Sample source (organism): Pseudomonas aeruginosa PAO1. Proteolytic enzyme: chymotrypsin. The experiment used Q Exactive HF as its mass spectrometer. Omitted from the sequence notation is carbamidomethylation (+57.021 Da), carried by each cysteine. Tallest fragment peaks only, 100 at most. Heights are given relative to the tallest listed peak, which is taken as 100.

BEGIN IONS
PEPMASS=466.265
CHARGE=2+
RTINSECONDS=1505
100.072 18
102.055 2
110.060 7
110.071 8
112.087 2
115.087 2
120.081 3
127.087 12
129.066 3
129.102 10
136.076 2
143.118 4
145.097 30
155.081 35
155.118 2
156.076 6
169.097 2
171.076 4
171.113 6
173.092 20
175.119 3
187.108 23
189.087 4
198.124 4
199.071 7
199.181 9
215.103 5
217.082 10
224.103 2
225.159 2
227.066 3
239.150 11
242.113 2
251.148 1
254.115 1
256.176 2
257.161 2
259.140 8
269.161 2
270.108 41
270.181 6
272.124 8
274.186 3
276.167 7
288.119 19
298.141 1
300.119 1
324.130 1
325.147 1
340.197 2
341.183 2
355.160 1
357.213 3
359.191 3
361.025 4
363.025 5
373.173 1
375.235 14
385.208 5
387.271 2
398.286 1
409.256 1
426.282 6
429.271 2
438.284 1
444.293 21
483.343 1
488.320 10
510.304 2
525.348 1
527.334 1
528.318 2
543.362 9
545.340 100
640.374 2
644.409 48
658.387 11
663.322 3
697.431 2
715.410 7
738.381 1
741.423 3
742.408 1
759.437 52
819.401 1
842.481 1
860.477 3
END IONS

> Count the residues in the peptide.
Number of residues: 9.

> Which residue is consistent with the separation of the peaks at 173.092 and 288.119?
Subtraction gives 115.027, which matches the residue mass of aspartate (D) (115.027).

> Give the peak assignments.
ion	m/z
y1-H2O	102.06
imm. R-NH3	112.09
internal GI-CO	143.12
a2	145.10
b2-H2O	155.08
internal GI	171.11
b2	173.09
internal DV-CO	187.11
internal TD-CO	189.09
internal TD-H2O	199.07
internal DV	215.10
internal TD	217.08
internal VR	256.18
y2-NH3	259.14
b3-H2O	270.11
internal VGI	270.18
internal DVG	272.12
y2	276.17
b3	288.12
internal TDVG	373.17
y3	375.24
internal DVGI	385.21
internal GIVR	426.28
y4	488.32
y5-H2O	527.33
y5-NH3	528.32
y5	545.34
y6	644.41
y7-H2O	741.42
y7-NH3	742.41
y7	759.44
y8-H2O	842.48
y8	860.48

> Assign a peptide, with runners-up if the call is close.
ATDVGIVRT, confident